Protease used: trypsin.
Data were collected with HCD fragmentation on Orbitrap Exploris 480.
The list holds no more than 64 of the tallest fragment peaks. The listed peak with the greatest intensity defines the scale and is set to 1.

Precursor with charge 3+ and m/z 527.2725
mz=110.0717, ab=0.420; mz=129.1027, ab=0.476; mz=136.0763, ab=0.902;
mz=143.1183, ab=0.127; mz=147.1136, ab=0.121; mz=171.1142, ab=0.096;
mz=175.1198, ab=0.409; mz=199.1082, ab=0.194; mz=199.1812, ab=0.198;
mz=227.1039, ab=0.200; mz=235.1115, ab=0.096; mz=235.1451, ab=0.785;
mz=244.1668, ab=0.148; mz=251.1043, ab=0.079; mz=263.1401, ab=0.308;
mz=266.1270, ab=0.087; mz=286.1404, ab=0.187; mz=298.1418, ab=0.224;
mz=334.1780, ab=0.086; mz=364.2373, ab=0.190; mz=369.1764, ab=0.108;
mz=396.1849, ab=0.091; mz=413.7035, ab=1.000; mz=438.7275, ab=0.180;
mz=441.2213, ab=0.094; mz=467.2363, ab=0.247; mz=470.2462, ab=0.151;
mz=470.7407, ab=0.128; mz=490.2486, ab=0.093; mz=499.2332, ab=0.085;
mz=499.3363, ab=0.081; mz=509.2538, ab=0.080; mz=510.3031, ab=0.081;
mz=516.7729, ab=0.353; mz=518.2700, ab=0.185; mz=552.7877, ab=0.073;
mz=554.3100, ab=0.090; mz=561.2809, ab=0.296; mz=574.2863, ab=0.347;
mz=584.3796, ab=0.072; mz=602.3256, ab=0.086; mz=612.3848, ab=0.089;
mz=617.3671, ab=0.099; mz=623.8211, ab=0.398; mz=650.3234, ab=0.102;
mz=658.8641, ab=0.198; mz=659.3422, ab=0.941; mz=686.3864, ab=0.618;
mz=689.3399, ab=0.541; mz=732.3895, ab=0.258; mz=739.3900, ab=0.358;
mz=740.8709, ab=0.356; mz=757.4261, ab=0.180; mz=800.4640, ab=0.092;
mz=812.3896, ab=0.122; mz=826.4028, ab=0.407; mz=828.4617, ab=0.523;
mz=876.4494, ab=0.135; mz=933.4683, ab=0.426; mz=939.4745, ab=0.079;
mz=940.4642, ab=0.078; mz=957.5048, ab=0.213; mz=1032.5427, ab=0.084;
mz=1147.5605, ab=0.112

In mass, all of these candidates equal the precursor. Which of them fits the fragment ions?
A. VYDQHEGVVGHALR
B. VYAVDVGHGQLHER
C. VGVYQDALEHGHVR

B, peptide VYAVDVGHGQLHER. Counting the matched b and y ions gives 4 for A, 17 for B and 2 for C.

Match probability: 99%
Peak annotations: 659.3422 -> y(12)(2+), 136.0763 -> Imm-Y, 235.1451 -> a(2), 933.4683 -> y(8), 110.0717 -> Imm-H, 175.1198 -> y(1), 623.8211 -> y(11)(2+), 739.3900 -> y(6), 740.8709 -> y(13)(2+), 516.7729 -> y(9)(2+), 574.2863 -> y(10)(2+), 263.1401 -> b(2), 467.2363 -> y(8)(2+), 286.1404 -> internal-AVD, 438.7275 -> y(7)(2+), 876.4494 -> y(7), 143.1183 -> internal-AV-CO, 1147.5605 -> y(10), 171.1142 -> internal-AV, 441.2213 -> y(3), 554.3100 -> y(4), 334.1780 -> b(3), 1032.5427 -> y(9)